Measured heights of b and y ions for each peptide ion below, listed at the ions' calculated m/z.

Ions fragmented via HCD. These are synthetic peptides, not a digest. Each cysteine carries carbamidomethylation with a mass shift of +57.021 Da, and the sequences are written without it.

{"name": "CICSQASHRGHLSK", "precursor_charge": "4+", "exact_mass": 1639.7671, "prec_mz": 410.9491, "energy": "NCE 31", "mass": [147.113, 234.145, 274.122, 307.839, 347.229, 417.738, 434.153, 456.558, 461.254, 496.773, 521.185, 560.802, 604.318, 684.333, 992.538], "int": [0.410, 0.510, 0.300, 0.080, 0.170, 0.170, 0.290, 0.290, 0.750, 1.000, 0.110, 0.200, 0.600, 0.310, 0.080], "ion": ["y1", "y2", "b2", "y8+++", "y3", "y7++", "b3", "y12+++", "y8++", "y9++", "b4", "y10++", "y11++", "y12++", "y9"]}

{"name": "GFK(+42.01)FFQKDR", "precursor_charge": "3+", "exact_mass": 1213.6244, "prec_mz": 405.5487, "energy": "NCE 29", "mass": [175.119, 205.097, 209.624, 273.653, 290.146, 347.188, 375.203, 418.241, 420.722, 505.775, 522.271, 546.299, 579.309, 693.368, 840.436], "int": [0.250, 0.070, 0.020, 0.010, 0.140, 0.170, 0.120, 0.290, 0.390, 1.000, 0.030, 0.370, 0.030, 0.600, 0.280], "ion": ["y1", "b2", "y3++", "y4++", "y2", "y5++", "b3", "y3", "y6++", "y7++", "b4", "y4", "y8++", "y5", "y6"]}

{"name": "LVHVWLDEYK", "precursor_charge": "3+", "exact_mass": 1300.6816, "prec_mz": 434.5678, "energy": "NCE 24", "mass": [147.113, 213.160, 277.626, 310.176, 318.187, 334.169, 350.219, 374.729, 427.208, 432.242, 439.219, 449.287, 545.272, 554.246, 594.806, 635.366, 667.330, 748.450, 853.409, 863.477, 952.477, 992.520], "int": [0.100, 0.030, 0.040, 0.360, 0.270, 0.050, 0.250, 0.030, 0.030, 0.050, 0.140, 0.270, 0.260, 1.000, 0.530, 0.440, 0.440, 0.050, 0.160, 0.040, 0.150, 0.020], "ion": ["y1", "b2", "y4++", "y2", "b5++", "y5++", "b3", "b6++", "y6++", "b7++", "y3", "b4", "y8++", "y4", "y9++", "b5", "y5", "b6", "y6", "b7", "y7", "b8"]}

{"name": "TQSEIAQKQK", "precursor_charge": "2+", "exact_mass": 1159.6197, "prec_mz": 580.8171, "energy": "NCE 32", "mass": [147.113, 230.114, 275.171, 317.146, 358.227, 403.266, 446.188, 466.264, 530.293, 531.325, 559.272, 602.362, 715.446, 844.489, 931.521, 1014.521], "int": [0.110, 0.630, 0.110, 0.090, 0.020, 0.210, 0.060, 0.080, 0.050, 0.110, 0.020, 0.380, 0.270, 0.190, 1.000, 0.020], "ion": ["y1", "b2", "y2", "b3", "y6++", "y3", "b4", "y8++", "y9++", "y4", "b5", "y5", "y6", "y7", "y8", "b9"]}

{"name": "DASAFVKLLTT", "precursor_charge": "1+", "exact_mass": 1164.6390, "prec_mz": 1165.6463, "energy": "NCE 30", "mass": [345.140, 492.209, 575.376, 591.277, 719.372, 832.456, 945.540], "int": [0.260, 0.780, 0.280, 0.530, 0.120, 1.000, 0.420], "ion": ["b4", "b5", "y5", "b6", "b7", "b8", "b9"]}

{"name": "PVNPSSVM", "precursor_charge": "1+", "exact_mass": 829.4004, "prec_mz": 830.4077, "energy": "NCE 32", "mass": [150.058, 197.128, 249.127, 311.171, 336.159, 408.224, 423.191, 495.256, 520.244, 582.288, 634.286, 681.357], "int": [0.050, 0.340, 0.050, 1.000, 0.030, 0.100, 0.040, 0.120, 0.750, 0.140, 0.130, 0.070], "ion": ["y1", "b2", "y2", "b3", "y3", "b4", "y4", "b5", "y5", "b6", "y6", "b7"]}

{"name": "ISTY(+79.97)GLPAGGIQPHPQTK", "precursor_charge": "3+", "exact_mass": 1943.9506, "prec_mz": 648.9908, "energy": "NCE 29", "mass": [147.113, 201.123, 248.160, 305.669, 354.195, 418.225, 473.272, 503.277, 531.788, 545.201, 567.307, 602.222, 610.331, 615.833, 672.375, 700.886, 707.383, 715.306, 822.401, 835.442, 872.925, 883.396, 916.441, 948.526, 997.439, 1005.548, 1062.569, 1110.523, 1133.606, 1230.659], "int": [0.050, 0.080, 0.040, 0.010, 0.140, 0.030, 0.430, 0.010, 0.090, 0.020, 0.050, 0.130, 0.060, 1.000, 0.040, 0.050, 0.630, 0.140, 0.080, 0.090, 0.060, 0.030, 0.080, 0.030, 0.170, 0.030, 0.120, 0.030, 0.070, 0.180], "ion": ["y1", "b2", "y2", "y5++", "y6++", "y7++", "y4", "y9++", "y10++", "b4", "y11++", "b5", "y5", "y12++", "y13++", "y14++", "y6", "b6", "y15++", "y7", "y16++", "b8", "y17++", "y8", "b10", "y9", "y10", "b11", "y11", "y12"]}

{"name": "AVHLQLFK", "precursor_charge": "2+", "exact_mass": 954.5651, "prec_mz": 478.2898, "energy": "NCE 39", "mass": [147.113, 171.113, 275.161, 294.181, 308.172, 393.237, 407.265, 421.256, 442.771, 535.324, 549.314, 648.408, 662.398, 785.467], "int": [0.800, 0.090, 0.030, 0.640, 1.000, 0.540, 0.250, 0.370, 0.030, 0.190, 0.490, 0.390, 0.110, 0.140], "ion": ["y1", "b2", "b5++", "y2", "b3", "y6++", "y3", "b4", "y7++", "y4", "b5", "y5", "b6", "y6"]}

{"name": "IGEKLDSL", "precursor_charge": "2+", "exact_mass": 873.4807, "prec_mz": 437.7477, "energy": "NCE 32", "mass": [132.102, 171.113, 219.134, 300.155, 428.250, 447.245, 541.334, 575.340, 656.361, 704.383, 743.393, 761.404], "int": [0.280, 0.170, 0.170, 0.030, 0.560, 0.030, 0.060, 0.270, 0.110, 0.130, 0.350, 1.000], "ion": ["y1", "b2", "y2", "b3", "b4", "y4", "b5", "y5", "b6", "y6", "b7", "y7"]}